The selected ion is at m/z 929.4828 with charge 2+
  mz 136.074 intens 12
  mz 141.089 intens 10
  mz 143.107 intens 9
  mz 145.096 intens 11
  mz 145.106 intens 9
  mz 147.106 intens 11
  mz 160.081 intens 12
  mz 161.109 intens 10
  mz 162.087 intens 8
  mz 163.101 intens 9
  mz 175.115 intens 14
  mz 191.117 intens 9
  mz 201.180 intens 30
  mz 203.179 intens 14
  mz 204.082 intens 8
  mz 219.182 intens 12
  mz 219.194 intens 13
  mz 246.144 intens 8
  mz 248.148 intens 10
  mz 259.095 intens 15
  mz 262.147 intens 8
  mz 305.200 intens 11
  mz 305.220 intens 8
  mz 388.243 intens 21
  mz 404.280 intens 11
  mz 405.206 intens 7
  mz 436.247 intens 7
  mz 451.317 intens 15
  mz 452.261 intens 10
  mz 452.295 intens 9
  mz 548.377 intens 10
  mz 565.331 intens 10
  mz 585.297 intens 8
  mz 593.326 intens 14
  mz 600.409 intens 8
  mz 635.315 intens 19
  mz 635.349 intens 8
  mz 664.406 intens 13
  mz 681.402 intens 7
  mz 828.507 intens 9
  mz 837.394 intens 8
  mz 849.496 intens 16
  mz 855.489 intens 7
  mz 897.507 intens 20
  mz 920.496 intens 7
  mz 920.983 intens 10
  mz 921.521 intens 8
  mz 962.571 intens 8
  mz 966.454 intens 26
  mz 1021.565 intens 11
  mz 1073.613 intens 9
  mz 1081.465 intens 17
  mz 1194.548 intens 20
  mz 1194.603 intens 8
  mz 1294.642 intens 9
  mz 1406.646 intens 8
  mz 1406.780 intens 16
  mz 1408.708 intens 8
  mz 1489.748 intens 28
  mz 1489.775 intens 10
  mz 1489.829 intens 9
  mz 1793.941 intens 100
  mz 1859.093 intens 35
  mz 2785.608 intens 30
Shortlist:
  (+304.21)-M(+15.99)LVLDESDEMLSR | fairly high
Modified residues: an iTRAQ 8-plex tag on the N-terminus and oxidation on M1; Formula: C70[13C]7H132N19[15N]O28S2; Precursor error: +18.5 ppm; Share of listed intensity explained: 13%; Bond coverage: 6 of 12; Order not shown by the fragments: M1-L2, D5-E6, S7-D8, E9-L11, S12-R13
Peak labels:
  1194.548 y_10+
  635.315 y_5+
  1081.465 y_9+
  664.406 b_3+
  1021.565 b_6+
  565.331 b_2+
  600.409 b_3-CH4SO+
  262.147 y_2+
  837.394 y_7+

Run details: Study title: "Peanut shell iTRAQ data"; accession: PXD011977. In terms of species, the sample is from Arachis hypogaea. iTRAQ-labelled peptides pooled, fractionated by high-pH (pH 9.8) reversed-phase HPLC on a Prominence system, fractions analysed on a TripleTOF 5600. The sample: run type: fraction series; material: shell; extract: high-pH reversed-phase peptide fraction; itraq channels: mixed treatment conditions. Protease used: trypsin. Acquisition was done on TripleTOF 5600.